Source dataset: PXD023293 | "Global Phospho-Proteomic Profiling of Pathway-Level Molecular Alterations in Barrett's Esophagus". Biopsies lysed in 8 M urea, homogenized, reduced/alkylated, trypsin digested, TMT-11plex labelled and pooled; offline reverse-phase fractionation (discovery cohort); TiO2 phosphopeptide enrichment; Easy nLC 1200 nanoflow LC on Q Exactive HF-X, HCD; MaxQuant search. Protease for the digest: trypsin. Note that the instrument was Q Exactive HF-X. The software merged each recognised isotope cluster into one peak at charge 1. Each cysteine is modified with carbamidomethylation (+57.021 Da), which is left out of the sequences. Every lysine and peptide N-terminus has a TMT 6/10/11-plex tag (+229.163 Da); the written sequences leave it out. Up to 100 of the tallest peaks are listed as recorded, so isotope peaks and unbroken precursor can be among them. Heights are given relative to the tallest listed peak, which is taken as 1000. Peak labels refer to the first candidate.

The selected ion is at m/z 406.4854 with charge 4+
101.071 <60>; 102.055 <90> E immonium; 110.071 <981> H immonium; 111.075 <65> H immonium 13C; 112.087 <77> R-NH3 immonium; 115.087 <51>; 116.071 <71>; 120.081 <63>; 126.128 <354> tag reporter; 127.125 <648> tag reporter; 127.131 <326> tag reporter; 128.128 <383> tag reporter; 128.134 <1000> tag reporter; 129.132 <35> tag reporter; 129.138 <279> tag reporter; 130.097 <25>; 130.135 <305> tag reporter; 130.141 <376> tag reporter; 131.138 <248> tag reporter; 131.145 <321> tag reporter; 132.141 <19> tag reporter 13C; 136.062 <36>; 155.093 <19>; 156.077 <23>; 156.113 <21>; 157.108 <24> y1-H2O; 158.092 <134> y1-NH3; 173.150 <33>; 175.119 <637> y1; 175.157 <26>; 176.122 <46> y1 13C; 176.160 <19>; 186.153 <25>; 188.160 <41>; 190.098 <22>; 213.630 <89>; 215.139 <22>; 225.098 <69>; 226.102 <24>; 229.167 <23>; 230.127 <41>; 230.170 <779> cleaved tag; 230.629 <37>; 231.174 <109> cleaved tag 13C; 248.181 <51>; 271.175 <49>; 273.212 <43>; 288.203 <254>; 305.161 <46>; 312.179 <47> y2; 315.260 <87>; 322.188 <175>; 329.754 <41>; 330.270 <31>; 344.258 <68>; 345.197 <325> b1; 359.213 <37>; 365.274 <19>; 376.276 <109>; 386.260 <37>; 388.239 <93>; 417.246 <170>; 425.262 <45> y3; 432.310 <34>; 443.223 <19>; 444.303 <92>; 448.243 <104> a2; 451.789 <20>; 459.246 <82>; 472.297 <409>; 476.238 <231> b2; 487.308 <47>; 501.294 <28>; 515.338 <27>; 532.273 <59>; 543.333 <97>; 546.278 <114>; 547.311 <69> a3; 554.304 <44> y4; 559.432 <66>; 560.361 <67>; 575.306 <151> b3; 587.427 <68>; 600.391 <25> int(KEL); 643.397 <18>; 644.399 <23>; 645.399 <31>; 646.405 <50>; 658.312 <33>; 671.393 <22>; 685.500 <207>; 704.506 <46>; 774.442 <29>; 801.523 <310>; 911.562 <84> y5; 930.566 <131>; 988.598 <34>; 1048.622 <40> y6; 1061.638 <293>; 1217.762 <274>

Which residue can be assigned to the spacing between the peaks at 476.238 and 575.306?
Observed 99.068, residue mass 99.068, matched to valine (V).

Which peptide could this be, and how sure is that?
DMVHKELHR
Est. probability: 99%